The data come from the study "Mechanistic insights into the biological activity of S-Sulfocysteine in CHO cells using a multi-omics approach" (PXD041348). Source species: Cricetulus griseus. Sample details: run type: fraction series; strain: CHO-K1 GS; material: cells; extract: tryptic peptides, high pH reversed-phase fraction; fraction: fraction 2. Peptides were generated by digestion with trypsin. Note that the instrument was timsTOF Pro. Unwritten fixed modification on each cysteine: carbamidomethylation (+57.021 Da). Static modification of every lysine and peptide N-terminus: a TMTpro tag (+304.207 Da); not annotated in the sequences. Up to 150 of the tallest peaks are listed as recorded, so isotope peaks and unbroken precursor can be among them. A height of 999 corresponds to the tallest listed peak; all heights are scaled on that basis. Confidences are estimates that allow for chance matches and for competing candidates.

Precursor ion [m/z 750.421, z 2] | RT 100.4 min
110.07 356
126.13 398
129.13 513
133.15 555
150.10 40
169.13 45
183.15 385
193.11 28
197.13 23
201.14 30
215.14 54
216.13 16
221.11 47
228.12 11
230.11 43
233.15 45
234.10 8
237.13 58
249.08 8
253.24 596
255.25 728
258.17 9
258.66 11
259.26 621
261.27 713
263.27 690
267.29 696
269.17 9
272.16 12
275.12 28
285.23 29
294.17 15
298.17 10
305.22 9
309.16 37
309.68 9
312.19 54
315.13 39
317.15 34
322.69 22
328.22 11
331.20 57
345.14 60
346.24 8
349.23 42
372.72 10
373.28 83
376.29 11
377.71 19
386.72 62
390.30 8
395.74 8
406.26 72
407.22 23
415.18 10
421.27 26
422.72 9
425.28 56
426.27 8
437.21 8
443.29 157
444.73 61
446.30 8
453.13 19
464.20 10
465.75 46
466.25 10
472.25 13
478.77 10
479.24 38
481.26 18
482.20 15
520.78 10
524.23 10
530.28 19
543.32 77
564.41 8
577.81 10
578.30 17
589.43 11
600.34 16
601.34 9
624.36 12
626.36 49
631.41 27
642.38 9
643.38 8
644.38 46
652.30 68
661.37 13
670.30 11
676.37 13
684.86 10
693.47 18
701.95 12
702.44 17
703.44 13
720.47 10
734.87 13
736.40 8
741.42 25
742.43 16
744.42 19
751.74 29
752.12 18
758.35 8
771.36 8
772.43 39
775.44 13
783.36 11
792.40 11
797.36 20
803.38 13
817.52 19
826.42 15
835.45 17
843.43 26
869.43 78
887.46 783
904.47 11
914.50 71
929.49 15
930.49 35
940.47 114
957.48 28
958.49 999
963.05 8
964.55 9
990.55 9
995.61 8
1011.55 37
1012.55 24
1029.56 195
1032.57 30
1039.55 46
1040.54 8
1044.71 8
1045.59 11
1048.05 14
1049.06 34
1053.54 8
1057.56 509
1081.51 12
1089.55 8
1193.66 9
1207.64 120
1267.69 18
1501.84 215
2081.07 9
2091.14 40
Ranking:
  THTQDAVPLTL (confidence 0.99)
Modifications: only the fixed ones | Calculated monoisotopic mass: 1498.8316 Da | Share of listed intensity explained: 43% | Bond coverage: 9 of 10 | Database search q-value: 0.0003 | Neutral mass: 1498.827 Da
Ions assigned:
immonium H: 110.07
tag reporter: 126.13
tag reporter: 129.13
tag reporter: 133.15
y2-H2O: 215.14
y2: 233.15
tag ion: 305.22
internal PLT: 312.19
internal QDA: 315.13
y3-H2O: 328.22
internal TQD: 345.14
y3: 346.24
b1: 406.26
y4-H2O: 425.28
y4-H2O isotope: 426.27
y4: 443.29
internal HTQD: 482.20
b2: 543.32
b8^2: 577.81
b3-H2O: 626.36
b3: 644.38
b10-NH3^2: 676.37
precursor-H2O^2: 741.42
b4: 772.43
b5: 887.46
a6: 930.49
b6-H2O: 940.47
b6: 958.49
a7: 1029.56
b7-H2O: 1039.55
b7: 1057.56
b9: 1267.69